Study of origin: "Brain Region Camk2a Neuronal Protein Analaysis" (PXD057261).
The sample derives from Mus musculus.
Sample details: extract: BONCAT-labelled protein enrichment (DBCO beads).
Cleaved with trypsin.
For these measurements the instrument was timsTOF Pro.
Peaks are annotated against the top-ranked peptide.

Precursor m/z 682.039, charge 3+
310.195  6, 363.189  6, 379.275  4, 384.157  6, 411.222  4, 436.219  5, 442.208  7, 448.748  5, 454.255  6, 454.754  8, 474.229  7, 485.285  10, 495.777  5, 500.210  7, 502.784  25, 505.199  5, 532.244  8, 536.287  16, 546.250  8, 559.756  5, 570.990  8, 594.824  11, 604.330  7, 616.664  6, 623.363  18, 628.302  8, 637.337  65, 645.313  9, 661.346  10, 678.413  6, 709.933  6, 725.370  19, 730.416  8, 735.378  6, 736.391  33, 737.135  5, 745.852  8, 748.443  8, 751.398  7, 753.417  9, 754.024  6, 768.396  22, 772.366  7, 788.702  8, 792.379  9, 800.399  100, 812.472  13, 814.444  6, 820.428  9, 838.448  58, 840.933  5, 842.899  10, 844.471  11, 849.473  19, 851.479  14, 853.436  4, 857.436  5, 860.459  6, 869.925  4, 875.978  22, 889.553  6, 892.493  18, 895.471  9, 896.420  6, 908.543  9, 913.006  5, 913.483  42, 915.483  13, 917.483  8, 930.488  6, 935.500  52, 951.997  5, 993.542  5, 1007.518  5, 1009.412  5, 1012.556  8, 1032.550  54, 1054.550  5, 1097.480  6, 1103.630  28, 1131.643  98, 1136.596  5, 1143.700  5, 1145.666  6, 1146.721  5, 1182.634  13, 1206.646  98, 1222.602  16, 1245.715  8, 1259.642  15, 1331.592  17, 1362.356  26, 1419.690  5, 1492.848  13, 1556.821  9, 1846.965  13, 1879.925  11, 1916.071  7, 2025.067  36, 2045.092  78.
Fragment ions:
mz,ion
411.222,b7-NH3++
536.287,y4+
594.824,y10-H2O++
637.337,y5+
678.413,b6+
725.370,internal PKPELC(cam)
800.399,y6+
820.428,b7-H2O+
838.448,b7+
853.436,y14++
875.978,b15-H2O++
895.471,y7-H2O+
913.483,y7+
917.483,y15++
935.500,b8+
1012.556,y8+
1032.550,b9+
1206.646,y10+
Assignment: LPKPELC(cam)PPVLYTLM(ox)TR
Assignment confidence: 0.99
Alternatives: n/a
Elemental formula: C93H154N22O25S2 | Calculated mass: 2043.0897 Da | Matched intensity: 38% | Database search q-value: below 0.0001 | Species: Mus musculus | Observed mass: 2043.095 Da | Order not shown by the fragments: L1-P2, P4-L6, L14-R17